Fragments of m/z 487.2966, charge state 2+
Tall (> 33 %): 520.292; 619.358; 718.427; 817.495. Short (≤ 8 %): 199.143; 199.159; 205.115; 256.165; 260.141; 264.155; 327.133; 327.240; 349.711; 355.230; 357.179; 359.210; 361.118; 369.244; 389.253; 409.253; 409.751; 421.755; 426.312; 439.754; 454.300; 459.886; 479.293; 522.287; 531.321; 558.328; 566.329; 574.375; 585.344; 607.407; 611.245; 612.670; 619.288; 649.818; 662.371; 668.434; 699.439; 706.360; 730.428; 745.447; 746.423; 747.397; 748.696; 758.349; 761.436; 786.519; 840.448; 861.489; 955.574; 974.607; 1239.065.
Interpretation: GVVVVMK(hib)R
Reliability: 90%
PTMs: hydroxyisobutyrylation on K7
Chemical formula: C43H80N12O11S
Monoisotopic mass: 972.5790 Da
Precursor mass error: -0.4 ppm
Share of listed intensity explained: 80%
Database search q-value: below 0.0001
Protein match: Large ribosomal subunit protein eL28 (Rpl28, P41105)
Location: 59-66
Organism: Mus musculus
Precursor neutral mass: 972.579 Da
Residues whose order the peaks leave open: G1-V2, K7-R8
What each peak is: internal-VV at 199.143, b3 at 256.165, a4 at 327.240, b4 at 355.230, y2 at 389.253, y6²⁺ at 409.253, b5 at 454.300, y3 at 520.292, b6 at 585.344, y4 at 619.358, y5 at 718.427, y6 at 817.495

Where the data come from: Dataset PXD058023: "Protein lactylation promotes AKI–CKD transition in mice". In terms of species, the sample is from Mus musculus. Sample conditions: material: kidney. Cleavage enzyme: trypsin. Recorded on timsTOF Pro. The peak lists were processed by MaxQuant, which moves fragments of known charge to their 1+ m/z.